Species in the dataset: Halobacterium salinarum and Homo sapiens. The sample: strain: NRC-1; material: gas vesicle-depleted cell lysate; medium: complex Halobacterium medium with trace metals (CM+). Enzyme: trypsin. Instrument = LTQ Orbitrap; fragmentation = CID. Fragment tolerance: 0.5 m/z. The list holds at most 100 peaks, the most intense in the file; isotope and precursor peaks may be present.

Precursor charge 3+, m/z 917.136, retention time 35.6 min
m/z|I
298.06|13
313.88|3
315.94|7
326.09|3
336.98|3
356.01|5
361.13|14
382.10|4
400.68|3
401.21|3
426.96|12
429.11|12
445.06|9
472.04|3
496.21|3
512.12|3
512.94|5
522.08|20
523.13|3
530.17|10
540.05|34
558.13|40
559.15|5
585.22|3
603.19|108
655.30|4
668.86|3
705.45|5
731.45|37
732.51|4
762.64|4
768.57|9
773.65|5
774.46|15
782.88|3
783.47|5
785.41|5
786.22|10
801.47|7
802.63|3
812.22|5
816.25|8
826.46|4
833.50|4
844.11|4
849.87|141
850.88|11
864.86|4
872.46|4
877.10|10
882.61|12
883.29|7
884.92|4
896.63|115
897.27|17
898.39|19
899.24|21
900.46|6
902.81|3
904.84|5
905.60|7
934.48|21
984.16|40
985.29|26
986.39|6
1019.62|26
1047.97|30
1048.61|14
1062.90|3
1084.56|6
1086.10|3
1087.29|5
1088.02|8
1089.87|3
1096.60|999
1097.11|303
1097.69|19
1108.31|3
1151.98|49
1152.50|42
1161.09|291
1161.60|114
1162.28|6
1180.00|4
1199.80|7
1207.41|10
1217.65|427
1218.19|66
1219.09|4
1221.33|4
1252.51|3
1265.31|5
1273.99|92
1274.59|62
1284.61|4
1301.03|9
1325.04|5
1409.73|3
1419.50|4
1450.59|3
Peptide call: TTIIEPGAVDTELSTHVPDEQVLER (90%)
Chemical formula: C118H193N31O44
Calculated mass: 2748.3818 Da
Matched intensity: 61%
Organism: Halobacterium salinarum
Residues the ladder does not order: D10-R25
Fragment ions: y20²⁺ = 1096.60 | y22²⁺ = 1217.65 | y21²⁺ = 1161.09 | y23³⁺ = 849.87 | y23²⁺ = 1273.99 | y21-H2O²⁺ = 1151.98 | b5 = 558.13 | y17²⁺ = 984.16 | y20³⁺ = 731.45 | y19²⁺ = 1047.97 | y18²⁺ = 1019.62 | y16²⁺ = 934.48 | b5+i = 559.15